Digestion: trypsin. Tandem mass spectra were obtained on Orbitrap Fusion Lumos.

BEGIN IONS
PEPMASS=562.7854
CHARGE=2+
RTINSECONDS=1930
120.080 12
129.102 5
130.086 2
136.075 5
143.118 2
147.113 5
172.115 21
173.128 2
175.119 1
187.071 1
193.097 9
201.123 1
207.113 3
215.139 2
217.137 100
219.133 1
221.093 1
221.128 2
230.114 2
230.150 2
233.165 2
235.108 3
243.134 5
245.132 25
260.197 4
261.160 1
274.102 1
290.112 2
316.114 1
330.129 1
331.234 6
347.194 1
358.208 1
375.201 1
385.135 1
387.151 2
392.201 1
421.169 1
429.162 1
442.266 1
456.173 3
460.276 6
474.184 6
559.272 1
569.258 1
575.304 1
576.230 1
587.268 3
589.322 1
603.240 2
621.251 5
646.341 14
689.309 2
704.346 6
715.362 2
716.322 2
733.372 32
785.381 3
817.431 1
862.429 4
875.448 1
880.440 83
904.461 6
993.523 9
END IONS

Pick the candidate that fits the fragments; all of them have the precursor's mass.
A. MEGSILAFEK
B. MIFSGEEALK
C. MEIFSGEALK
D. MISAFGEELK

Option B: MIFSGEEALK. Match counts for b and y ions: 2 for A, 11 for B, 5 for C and 6 for D.

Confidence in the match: almost certain, 99%
Peak annotations: 120.08 (Imm-F); 129.10 (y1-H2O); 130.09 (y1-NH3); 147.11 (y1); 187.07 (int. GE); 207.11 (int. FS-CO); 217.14 (a2); 233.17 (int. IF-CO); 235.11 (int. FS); 245.13 (b2); 260.20 (y2); 261.16 (int. IF); 274.10 (int. SGE); 316.11 (int. GEE); 330.13 (int. EEA); 331.23 (y3); 387.15 (int. GEEA); 392.20 (b3); 421.17 (int. FSGE); 442.27 (y4-H2O); 460.28 (y4); 589.32 (y5); 646.34 (y6); 715.36 (y7-H2O); 733.37 (y7); 862.43 (y8-H2O); 880.44 (y8); 993.52 (y9)
Further peaks fit a co-eluting peptide: GYSIEDLAEK/2 at m/z 562.78, with 221.09 (b2); 347.19 (y3); 575.30 (y5); 704.35 (y6); 817.43 (y7); 904.46 (y8)